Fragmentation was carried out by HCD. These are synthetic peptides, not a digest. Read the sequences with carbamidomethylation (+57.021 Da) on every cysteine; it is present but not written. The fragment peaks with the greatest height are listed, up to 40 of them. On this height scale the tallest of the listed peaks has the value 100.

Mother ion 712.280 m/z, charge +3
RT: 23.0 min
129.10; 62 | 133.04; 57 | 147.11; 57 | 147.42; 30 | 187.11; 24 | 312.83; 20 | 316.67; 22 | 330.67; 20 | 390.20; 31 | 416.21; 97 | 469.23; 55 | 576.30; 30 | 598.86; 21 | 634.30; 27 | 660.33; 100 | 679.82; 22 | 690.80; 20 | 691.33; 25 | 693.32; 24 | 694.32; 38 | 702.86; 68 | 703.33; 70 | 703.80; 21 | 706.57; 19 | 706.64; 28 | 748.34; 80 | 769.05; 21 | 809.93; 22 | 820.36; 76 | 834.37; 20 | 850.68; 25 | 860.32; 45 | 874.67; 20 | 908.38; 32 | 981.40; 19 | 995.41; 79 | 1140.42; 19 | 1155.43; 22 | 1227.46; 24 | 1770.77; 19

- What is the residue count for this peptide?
  A total of 17 residues.

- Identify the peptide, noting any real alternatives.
  #1 RVCPFCCCSCGDSVNEK, 99%

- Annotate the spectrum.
  y1 147.11 | y3 390.20 | y5 576.30 | y6 691.33 | y7 748.34 | y8 908.38 | y9 995.41 | y10 1155.43 | y14 2+ 860.32 | b3 416.21 | b5 660.33 | b5 2+ 330.67 | b6 820.36 | b8 1140.42 | b9 1227.46 | y1-H2O 129.10 | internal-SV 187.11 | imm(C(cam)) 133.04